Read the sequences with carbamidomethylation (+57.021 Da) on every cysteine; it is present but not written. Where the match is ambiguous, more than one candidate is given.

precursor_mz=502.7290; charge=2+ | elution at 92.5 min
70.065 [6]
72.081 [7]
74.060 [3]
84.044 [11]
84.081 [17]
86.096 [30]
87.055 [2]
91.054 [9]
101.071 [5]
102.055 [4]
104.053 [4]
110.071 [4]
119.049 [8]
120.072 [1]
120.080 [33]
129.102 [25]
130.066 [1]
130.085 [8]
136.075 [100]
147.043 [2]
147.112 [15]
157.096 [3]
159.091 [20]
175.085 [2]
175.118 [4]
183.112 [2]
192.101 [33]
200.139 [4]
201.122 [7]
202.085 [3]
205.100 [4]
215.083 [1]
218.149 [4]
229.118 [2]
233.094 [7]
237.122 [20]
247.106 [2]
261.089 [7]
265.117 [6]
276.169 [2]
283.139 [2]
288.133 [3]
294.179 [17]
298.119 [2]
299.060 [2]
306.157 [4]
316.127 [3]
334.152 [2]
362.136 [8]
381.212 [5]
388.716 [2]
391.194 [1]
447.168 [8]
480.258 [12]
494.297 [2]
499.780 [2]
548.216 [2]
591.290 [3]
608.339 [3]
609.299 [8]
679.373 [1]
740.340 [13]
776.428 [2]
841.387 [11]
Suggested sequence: YTMEWFK
Posterior probability: 0.99
Alternative assignments: none close
Modifications: none; Backbone bonds with an ion: 6 of 6; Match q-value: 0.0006; Neutral mass: 1003.443 Da
Peak assignments: y1 (147.112); y2 (294.179); y3 (480.258); y4 (609.299); y5 (740.340); y6 (841.387); b2 (265.117); y1-H2O (129.102); y1-NH3 (130.085); y2-H2O (276.169); y4-H2O (591.290); b2-H2O (247.106); a2 (237.122); int. TM-CO (205.100); int. TM-H2O (215.083); int. TM (233.094); int. ME (261.089); int. EW-CO (288.133); int. EW-H2O (298.119); int. WF-CO (306.157); int. EW (316.127); int. WF (334.152); int. TME (362.136); int. MEW (447.168); int. TMEW (548.216); imm(T) (74.060); imm(E-H2O) (84.044); imm(K-NH3) (84.081); imm(E) (102.055); imm(M) (104.053); imm(F) (120.080); imm(Y) (136.075); imm(W) (159.091)

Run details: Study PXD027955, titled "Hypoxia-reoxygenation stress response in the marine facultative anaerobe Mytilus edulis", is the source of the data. The analysed material came from Mytilus edulis. Sample details: material: digestive gland mitochondria; extract: phosphoprotein enrichment; treatment: hypoxia-reoxygenation (10 min anoxia, 15 min reoxygenation). The peptides come from proteins digested with trypsin. Acquisition instrument: Q Exactive.